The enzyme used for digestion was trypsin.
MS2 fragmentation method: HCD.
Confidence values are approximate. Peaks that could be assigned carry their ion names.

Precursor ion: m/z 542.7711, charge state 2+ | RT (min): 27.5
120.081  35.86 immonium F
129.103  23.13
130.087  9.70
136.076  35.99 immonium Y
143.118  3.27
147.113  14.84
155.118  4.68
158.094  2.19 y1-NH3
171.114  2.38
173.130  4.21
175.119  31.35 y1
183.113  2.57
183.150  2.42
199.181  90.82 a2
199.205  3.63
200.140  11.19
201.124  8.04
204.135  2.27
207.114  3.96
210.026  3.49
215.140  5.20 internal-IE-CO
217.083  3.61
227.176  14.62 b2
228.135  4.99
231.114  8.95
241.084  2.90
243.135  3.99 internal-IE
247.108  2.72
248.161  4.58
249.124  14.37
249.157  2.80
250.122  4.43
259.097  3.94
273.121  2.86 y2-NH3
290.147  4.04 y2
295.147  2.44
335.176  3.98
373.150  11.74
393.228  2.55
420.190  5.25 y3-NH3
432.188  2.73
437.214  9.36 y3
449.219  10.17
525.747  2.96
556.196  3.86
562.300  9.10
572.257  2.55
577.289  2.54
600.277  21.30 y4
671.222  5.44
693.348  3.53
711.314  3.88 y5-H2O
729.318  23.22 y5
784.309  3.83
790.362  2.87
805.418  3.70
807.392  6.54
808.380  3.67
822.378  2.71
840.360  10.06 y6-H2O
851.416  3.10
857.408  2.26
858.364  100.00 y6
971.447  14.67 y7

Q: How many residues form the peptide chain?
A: It contains 8 residues.

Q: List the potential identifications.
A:
1. LIEEYFDR (confidence 0.99)

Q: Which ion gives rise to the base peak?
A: The peak at m/z 858.364 comes from y6, that is, the last 6 residues (EEYFDR), charge 1+.

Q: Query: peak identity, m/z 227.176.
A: The signal at m/z 227.176 is annotated b2: the first 2 residues (LI), charge 1+.